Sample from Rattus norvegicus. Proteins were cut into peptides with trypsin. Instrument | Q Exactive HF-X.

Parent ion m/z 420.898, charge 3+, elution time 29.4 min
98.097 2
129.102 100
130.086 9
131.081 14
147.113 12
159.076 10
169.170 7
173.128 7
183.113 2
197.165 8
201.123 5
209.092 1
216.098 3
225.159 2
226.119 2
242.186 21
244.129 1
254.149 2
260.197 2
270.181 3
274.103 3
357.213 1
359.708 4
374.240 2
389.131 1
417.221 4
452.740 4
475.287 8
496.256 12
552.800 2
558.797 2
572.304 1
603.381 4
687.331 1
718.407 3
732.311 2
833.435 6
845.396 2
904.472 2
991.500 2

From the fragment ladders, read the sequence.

Precursor record: m/z 420.898 | charge 3+ | neutral mass 1259.672 Da.

Reading from the C-terminal end, the y series starts at water plus a proton (19.018):
y1 147.113: +128.095 = K
y2 260.197: +113.084 = L/I
y3 374.240: +114.043 = N
y4 475.287: +101.047 = T
y5 603.381: +128.094 = K
y6 718.407: +115.026 = D
y7 833.435: +115.028 = D
y8 904.472: +71.037 = A
y9 991.500: +87.028 = S
Interval from the last y ion to the full peptide (MH+): 269.18 = a gap consistent with L/I + R

Start at 1.007 (a proton) and follow the b series from the N-terminus:
b2 270.181: +269.174 = a gap consistent with L/I + R
b3 357.213: +87.032 = S

Reading, N- to C-terminus: {269.174}SADDKTNLK (unresolved stretches are given as masses). I and L are not distinguished.

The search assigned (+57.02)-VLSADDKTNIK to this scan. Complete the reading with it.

Gap 269.174 -> (+57.02)-VL (269.174)
Peptide mass: 1259.672 Da (calculated).

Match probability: 85%
Peaks accounted for: 129.10 (a1), 130.09 (y1-NH3), 131.08 (internal SA-CO), 147.11 (y1), 159.08 (internal SA), 173.13 (internal LS-CO), 183.11 (internal LS-H2O), 201.12 (internal LS), 216.10 (internal TN), 242.19 (a2), 244.13 (internal DK), 260.20 (y2), 270.18 (b2), 274.10 (internal SAD), 357.21 (b3), 359.71 (y6^2), 374.24 (y3), 389.13 (internal SADD), 417.22 (y7^2), 452.74 (y8^2), 475.29 (y4), 496.26 (y9^2), 552.80 (y10^2), 603.38 (y5), 718.41 (y6), 833.44 (y7), 904.47 (y8), 991.50 (y9)